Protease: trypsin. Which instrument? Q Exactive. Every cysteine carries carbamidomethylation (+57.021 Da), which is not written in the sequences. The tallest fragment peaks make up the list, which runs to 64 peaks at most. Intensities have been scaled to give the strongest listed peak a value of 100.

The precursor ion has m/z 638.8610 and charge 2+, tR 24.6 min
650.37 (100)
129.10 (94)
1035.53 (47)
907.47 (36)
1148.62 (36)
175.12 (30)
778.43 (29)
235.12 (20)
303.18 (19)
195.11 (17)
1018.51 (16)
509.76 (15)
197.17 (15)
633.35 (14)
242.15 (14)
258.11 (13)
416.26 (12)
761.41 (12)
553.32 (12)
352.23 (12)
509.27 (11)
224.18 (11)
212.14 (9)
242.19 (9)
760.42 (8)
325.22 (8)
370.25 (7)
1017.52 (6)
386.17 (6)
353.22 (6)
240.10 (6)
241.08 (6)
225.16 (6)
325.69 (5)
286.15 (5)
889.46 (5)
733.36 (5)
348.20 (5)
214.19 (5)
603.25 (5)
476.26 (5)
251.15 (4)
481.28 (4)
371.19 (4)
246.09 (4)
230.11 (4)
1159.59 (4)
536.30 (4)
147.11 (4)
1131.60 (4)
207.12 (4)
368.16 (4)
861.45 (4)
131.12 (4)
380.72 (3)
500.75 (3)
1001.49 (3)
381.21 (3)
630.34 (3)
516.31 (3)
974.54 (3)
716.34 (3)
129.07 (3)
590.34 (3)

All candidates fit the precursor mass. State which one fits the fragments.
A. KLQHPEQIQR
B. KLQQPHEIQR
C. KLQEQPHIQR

Candidate C.

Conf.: 99%
Fragment ions: y1+ (175.12), int. PH-CO (207.12), a2+ (214.19), b2-H2O+ (224.18), b2-NH3+ (225.16), int. QE-CO (230.11), int. PH (235.12), int. QE-H2O (240.10), int. LQ (242.15), b2+ (242.19), int. HI (251.15), int. QE (258.11), y2-NH3+ (286.15), y2+ (303.18), y5++ (325.69), int. PHI (348.20), b3-H2O+ (352.23), b3-NH3+ (353.22), int. QEQ-H2O (368.16), b3+ (370.25), int. LQE (371.19), y6-NH3++ (381.21), int. QEQ (386.17), y3+ (416.26), int. QPHI (476.26), y8-H2O++ (509.27), y8-NH3++ (509.76), y4-NH3+ (536.30), y4+ (553.32), precursor-NH3++ (630.34), y5-NH3+ (633.35), y5+ (650.37), y6-NH3+ (761.41), y6+ (778.43), b7+ (861.45), y7-H2O+ (889.46), y7+ (907.47), b8+ (974.54), y8-H2O+ (1017.52), y8-NH3+ (1018.51), y8+ (1035.53), y9-NH3+ (1131.60), y9+ (1148.62)